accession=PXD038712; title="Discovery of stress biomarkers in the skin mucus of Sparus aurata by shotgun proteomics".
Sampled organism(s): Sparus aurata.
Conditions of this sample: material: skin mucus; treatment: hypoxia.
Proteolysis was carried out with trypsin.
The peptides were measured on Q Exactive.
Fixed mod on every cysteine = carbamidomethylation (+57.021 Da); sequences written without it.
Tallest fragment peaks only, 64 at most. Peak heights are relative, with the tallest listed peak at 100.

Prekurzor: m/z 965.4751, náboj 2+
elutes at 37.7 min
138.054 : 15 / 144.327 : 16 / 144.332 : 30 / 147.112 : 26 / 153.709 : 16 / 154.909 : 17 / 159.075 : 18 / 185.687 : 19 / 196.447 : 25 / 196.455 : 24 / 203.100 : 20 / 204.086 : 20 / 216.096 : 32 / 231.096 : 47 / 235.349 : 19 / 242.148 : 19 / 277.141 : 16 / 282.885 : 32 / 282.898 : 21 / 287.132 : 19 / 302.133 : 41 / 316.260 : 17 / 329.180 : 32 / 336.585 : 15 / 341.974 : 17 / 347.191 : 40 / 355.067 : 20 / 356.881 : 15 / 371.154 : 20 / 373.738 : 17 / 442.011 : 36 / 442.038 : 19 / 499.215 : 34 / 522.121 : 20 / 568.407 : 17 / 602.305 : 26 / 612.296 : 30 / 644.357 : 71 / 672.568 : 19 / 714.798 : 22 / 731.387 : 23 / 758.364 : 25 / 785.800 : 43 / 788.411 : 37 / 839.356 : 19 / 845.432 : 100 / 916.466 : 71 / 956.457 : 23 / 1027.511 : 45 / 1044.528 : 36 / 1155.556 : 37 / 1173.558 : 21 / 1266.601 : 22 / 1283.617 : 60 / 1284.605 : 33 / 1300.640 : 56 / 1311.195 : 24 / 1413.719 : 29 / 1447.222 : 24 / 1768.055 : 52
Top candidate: TEASQIQQQAGGSPTVEAK
Posterior probability: 0.99
Runners-up: -
Modifications: none; Elemental formula: C79H132N24O32; Bond coverage: 13 of 18; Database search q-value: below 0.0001
Ions assigned:
mz,ion
147.11,y1
347.19,y3
644.36,y6
731.39,y7
788.41,y8
845.43,y9
916.47,y10
1044.53,y11
1300.64,y13
1413.72,y14
231.10,b2
302.13,b3
758.36,b7
329.18,y3-H2O
1155.56,y12-NH3
1283.62,y13-NH3
371.15,b4-H2O
499.22,b5-H2O
612.30,b6-H2O
203.10,a2
159.08,int. AS
216.10,int. SQ
242.15,int. QI
287.13,int. ASQ